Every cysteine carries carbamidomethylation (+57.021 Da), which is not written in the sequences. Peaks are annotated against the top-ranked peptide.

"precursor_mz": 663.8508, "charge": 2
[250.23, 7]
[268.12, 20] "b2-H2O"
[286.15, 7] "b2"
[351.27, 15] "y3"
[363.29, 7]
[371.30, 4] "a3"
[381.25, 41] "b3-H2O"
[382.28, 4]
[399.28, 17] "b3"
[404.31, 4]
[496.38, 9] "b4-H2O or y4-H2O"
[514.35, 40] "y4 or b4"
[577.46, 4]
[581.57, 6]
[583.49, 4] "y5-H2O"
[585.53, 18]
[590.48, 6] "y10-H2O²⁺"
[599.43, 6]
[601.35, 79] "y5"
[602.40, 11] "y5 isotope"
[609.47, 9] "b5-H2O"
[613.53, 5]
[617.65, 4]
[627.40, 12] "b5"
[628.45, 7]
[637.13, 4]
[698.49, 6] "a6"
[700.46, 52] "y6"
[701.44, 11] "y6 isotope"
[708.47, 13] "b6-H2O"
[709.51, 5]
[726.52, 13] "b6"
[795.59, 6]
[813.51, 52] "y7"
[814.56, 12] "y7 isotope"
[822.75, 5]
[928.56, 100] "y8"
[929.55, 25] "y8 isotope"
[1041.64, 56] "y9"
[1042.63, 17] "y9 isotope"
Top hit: EK(+27.99)LDLVSYFGK
Match probability: 0.60
Also possible: (+27.99)-EKLDLVSYFGK, 0.30
Positional isomers that this scan does not fully resolve.
Protein: 2',3'-cyclic-nucleotide 3'-phosphodiesterase (Cnp, P13233) | Protein's organism: Rattus norvegicus | Neutral mass: 1325.687 Da

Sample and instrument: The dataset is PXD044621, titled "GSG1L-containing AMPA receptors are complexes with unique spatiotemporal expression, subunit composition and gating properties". Origin (species): Rattus norvegicus. Recorded for this sample: material: brain membranes; extract: affinity purified protein complexes, in-gel tryptic digest. Enzyme used for proteolysis: trypsin. Instrument = LTQ Orbitrap Elite. Fragment tolerance: 0.5 m/z.